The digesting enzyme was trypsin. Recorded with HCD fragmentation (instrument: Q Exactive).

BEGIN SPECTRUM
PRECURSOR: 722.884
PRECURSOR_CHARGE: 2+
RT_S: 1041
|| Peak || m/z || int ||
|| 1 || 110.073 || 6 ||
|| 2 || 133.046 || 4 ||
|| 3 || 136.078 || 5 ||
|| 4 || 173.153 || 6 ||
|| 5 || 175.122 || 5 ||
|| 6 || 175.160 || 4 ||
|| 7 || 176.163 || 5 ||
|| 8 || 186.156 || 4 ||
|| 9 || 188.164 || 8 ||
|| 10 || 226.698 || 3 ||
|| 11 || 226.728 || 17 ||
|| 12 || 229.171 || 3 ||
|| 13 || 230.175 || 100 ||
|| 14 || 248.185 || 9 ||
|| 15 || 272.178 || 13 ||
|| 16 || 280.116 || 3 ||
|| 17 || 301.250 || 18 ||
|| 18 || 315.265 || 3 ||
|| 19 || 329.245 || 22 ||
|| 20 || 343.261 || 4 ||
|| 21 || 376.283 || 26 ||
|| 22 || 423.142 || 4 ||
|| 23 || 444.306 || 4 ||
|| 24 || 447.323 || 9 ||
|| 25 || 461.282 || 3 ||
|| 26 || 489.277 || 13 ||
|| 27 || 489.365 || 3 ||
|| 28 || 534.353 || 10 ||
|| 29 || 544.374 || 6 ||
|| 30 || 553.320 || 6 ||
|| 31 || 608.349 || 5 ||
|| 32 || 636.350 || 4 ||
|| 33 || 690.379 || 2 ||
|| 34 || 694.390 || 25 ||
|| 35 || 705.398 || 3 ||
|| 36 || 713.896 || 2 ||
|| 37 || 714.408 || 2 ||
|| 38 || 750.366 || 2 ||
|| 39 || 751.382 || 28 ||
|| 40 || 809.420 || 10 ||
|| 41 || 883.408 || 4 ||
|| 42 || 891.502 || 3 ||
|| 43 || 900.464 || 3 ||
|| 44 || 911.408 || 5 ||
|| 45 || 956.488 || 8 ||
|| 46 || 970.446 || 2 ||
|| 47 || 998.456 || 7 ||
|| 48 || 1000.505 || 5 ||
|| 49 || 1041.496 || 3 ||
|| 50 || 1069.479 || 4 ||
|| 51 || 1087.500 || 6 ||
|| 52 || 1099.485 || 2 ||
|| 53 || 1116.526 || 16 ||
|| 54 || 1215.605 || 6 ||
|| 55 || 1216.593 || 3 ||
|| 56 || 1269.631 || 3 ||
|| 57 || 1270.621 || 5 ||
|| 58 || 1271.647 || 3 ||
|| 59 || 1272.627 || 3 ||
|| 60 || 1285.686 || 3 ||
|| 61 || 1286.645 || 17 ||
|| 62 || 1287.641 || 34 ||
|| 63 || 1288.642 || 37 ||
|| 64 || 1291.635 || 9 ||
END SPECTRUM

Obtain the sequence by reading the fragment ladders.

For precursor m/z 722.884 and charge 2+: neutral mass 1443.753 Da.

y ions: C-terminus first, starting mass water plus a proton (19.018):
y1 376.283: +357.265 = K(+229.16)
y2 447.323: +71.040 = A
y3 534.353: +87.030 = S
y4 694.390: +160.037 = C(+57.02)
y5 809.420: +115.030 = D
y6 956.488: +147.068 = F
y7 1116.526: +160.038 = C(+57.02)
Delta mass, final y ion to intact peptide (MH+): 328.23 = V with the terminal +229.16

b series, read from the N-terminus, starting from a proton (1.007):
b1 329.245: +328.238 = V with the terminal +229.16
b2 489.277: +160.032 = C(+57.02)
b3 636.350: +147.073 = F
b4 751.382: +115.032 = D
b5 911.408: +160.026 = C(+57.02)
b6 998.456: +87.048 = S
b7 1069.479: +71.023 = A
The gap from the last b ion to the whole peptide (MH+, less water) is 357.27, which corresponds to K(+229.16)

The peptide comes out as (+229.16)-VC(+57.02)FDC(+57.02)SAK(+229.16), calculated mass 1443.726 Da.

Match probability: 0.99
Fragment annotation: 133.046 [imm. C(cam)], 230.175 [tag ion], 301.250 [a1], 329.245 [b1], 376.283 [y1], 423.142 [internal-C(+57.02)FD], 447.323 [y2], 461.282 [a2], 489.277 [b2], 534.353 [y3], 608.349 [a3], 636.350 [b3], 694.390 [y4], 751.382 [b4], 809.420 [y5], 883.408 [a5], 911.408 [b5], 956.488 [y6], 970.446 [a6], 998.456 [b6], 1041.496 [a7], 1069.479 [b7], 1099.485 [y7-NH3], 1116.526 [y7]